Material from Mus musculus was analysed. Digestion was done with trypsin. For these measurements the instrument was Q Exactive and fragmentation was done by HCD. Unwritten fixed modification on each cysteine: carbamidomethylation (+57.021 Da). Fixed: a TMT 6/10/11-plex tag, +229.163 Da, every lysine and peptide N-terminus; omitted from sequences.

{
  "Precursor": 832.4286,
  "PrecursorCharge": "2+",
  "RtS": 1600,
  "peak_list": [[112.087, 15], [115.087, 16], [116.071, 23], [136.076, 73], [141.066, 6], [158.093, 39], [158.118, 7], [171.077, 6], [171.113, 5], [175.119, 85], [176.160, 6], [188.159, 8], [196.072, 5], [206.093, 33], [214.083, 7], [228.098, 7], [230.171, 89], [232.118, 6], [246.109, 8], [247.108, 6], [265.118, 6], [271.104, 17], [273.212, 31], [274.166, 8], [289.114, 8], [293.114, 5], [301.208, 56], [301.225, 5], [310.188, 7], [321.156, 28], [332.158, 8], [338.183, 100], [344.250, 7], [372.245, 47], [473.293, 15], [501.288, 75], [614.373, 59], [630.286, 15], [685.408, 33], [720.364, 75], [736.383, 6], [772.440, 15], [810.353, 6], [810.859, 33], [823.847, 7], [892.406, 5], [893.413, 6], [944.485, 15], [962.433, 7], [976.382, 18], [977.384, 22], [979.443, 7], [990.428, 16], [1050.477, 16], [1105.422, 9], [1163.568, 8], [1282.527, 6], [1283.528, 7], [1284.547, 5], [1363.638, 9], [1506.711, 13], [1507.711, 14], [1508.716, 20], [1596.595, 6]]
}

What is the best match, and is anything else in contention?
AAELASGDSANVSSR (firm, 99%)

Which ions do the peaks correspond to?
175.119 y1, 720.364 y7, 892.406 y9, 979.443 y10, 1050.477 y11, 1163.568 y12, 1363.638 y14, 301.208 b1, 372.245 b2, 501.288 b3, 614.373 b4, 685.408 b5, 772.440 b6, 944.485 b8, 158.093 y1-17, 332.158 y3-17, 273.212 a1, 344.250 a2, 473.293 a3, 112.087 imm. R-17, 230.171 whole tag, 893.413 y9 iso1

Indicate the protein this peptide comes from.
Phosphatidylinositol 4,5-bisphosphate 3-kinase catalytic subunit beta isoform (Pik3cb, Q8BTI9), residues 509 to 523.

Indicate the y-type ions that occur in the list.
y1, y7, y9, y10, y11, y12 and y14.

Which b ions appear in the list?
b1, b2, b3, b4, b5, b6 and b8.

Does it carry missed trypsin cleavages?
There are none.